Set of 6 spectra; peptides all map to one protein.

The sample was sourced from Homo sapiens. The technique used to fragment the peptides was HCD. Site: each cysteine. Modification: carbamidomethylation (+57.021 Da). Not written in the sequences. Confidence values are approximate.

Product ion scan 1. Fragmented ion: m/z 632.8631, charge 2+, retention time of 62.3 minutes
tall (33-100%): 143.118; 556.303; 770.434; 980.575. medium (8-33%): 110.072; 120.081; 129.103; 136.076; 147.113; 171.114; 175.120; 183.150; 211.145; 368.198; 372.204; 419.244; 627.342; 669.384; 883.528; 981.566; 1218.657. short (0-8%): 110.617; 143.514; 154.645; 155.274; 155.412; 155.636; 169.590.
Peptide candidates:
  GINPLTLHIMR: secure
Interpreted peaks: 175.120 is y1, 419.244 is y3, 556.303 is y4, 669.384 is y5, 770.434 is y6, 883.528 is y7, 980.575 is y8, 171.114 is b2, 143.118 is a2, 183.150 is PL-CO internal, 211.145 is PL internal, 110.072 is immonium H

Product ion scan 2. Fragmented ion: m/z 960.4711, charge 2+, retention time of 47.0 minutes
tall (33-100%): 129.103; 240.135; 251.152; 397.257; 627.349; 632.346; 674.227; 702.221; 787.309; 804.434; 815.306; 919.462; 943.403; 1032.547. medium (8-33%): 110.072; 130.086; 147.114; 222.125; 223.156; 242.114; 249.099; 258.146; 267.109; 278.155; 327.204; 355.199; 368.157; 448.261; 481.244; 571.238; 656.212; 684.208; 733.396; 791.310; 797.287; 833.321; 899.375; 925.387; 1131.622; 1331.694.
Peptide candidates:
  EKSEDAEVLDATPSGIMK: secure
Interpreted peaks: 147.114 is y1, 278.155 is y2, 448.261 is y4, 632.346 is y6, 733.396 is y7, 804.434 is y8, 919.462 is y9, 1032.547 is y10, 1131.622 is y11, 1331.694 is y13, 258.146 is b2, 129.103 is y1-H2O, 130.086 is y1-NH3, 240.135 is b2-H2O, 571.238 is b5-H2O, 242.114 is PSG internal, 355.199 is PSGI internal

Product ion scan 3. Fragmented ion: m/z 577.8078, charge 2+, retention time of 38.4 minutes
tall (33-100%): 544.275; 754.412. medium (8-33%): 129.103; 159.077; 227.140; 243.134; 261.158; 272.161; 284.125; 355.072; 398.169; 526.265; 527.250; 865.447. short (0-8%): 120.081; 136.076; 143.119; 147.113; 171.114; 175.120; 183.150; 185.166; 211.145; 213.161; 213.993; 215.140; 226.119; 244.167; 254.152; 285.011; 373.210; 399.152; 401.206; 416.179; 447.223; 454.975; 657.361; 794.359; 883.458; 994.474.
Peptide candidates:
  TGIEPLPGENK: secure
Interpreted peaks: 147.113 is y1, 261.158 is y2, 447.223 is y4, 544.275 is y5, 657.361 is y6, 754.412 is y7, 883.458 is y8, 159.077 is b2, 272.161 is b3, 401.206 is b4, 129.103 is y1-H2O, 526.265 is y5-H2O, 527.250 is y5-NH3, 865.447 is y8-H2O, 254.152 is b3-H2O, 244.167 is a3, 373.210 is a4, 143.119 is GI-CO internal, 171.114 is GI internal, 183.150 is PL-CO internal, 211.145 is PL internal, 215.140 is IE-CO internal, 243.134 is IE internal, 284.125 is PGE internal, 398.169 is PGEN internal

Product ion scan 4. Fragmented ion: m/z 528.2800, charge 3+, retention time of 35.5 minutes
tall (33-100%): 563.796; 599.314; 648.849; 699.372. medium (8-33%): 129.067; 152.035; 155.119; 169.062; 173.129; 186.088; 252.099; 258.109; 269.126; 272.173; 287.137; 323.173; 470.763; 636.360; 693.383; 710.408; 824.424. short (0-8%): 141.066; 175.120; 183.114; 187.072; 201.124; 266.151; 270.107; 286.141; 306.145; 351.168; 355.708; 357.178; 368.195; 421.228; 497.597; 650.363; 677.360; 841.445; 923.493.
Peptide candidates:
  GQTVAGEVMGPQRPR: secure
Interpreted peaks: 175.120 is y1, 272.173 is y2, 710.408 is y6, 355.708 is y6++, 841.445 is y7, 421.228 is y7++, 470.763 is y8++, 563.796 is y10++, 599.314 is y11++, 648.849 is y12++, 699.372 is y13++, 186.088 is b2, 287.137 is b3, 636.360 is y5-NH3, 693.383 is y6-NH3, 824.424 is y7-NH3, 923.493 is y8-NH3, 169.062 is b2-NH3, 269.126 is b3-H2O, 270.107 is b3-NH3, 368.195 is b4-H2O, 129.067 is AG internal, 173.129 is TV-CO internal, 183.114 is TV-H2O internal, 187.072 is GE internal, 201.124 is TV internal, 258.109 is AGE internal, 286.141 is GEV internal, 357.178 is VAGE internal

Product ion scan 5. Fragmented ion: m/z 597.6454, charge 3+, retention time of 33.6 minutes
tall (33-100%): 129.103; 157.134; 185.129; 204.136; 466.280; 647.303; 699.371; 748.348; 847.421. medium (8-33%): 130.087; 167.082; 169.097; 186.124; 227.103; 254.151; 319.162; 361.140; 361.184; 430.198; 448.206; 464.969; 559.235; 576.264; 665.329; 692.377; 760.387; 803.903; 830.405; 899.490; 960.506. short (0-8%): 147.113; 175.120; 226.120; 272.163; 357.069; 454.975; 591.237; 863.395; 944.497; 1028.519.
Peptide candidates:
  LASATSGDKIVTAQEN[Deamidated]GK: secure
Interpreted peaks: 147.113 is y1, 204.136 is y2, 319.162 is y3, 448.206 is y4, 576.264 is y5, 647.303 is y6, 748.348 is y7, 847.421 is y8, 960.506 is y9, 760.387 is y15++, 803.903 is y16++, 185.129 is b2, 272.163 is b3, 944.497 is b10, 129.103 is y1-H2O, 130.087 is y1-NH3, 186.124 is y2-H2O, 430.198 is y4-H2O, 559.235 is y5-NH3, 665.329 is y13-H2O++, 254.151 is b3-H2O, 157.134 is a2, 361.140 is TSGD internal

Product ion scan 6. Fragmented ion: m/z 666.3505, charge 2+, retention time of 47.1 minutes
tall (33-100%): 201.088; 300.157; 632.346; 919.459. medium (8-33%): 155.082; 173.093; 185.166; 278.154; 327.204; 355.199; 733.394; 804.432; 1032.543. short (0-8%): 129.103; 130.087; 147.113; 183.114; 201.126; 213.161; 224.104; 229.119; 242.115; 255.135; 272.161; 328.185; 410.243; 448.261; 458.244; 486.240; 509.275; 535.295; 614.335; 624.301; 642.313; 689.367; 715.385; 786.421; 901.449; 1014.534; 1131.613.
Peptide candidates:
  AEVLDATPSGIMK: secure
Interpreted peaks: 147.113 is y1, 278.154 is y2, 448.261 is y4, 535.295 is y5, 632.346 is y6, 733.394 is y7, 804.432 is y8, 919.459 is y9, 1032.543 is y10, 1131.613 is y11, 201.088 is b2, 300.157 is b3, 129.103 is y1-H2O, 130.087 is y1-NH3, 614.335 is y6-H2O, 715.385 is y7-H2O, 786.421 is y8-H2O, 901.449 is y9-H2O, 1014.534 is y10-H2O, 173.093 is a2, 272.161 is a3, 185.166 is VL-CO internal, 201.126 is EV-CO internal, 213.161 is VL internal, 224.104 is PSG-H2O internal, 229.119 is EV internal, 242.115 is PSG internal, 328.185 is VLD internal, 355.199 is PSGI internal, 486.240 is PSGIM internal

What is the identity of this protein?
WD repeat-containing protein 44 (WDR44, Q5JSH3).

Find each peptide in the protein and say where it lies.
LASATSGDKIVTAQENGK (306-323), GQTVAGEVMGPQRPR (327-341), GINPLTLHIMR (380-390), TGIEPLPGENK (746-756), EKSEDAEVLDATPSGIMK (869-886), AEVLDATPSGIMK (874-886).

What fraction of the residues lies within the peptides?
73 of 913 residues; coverage 8%.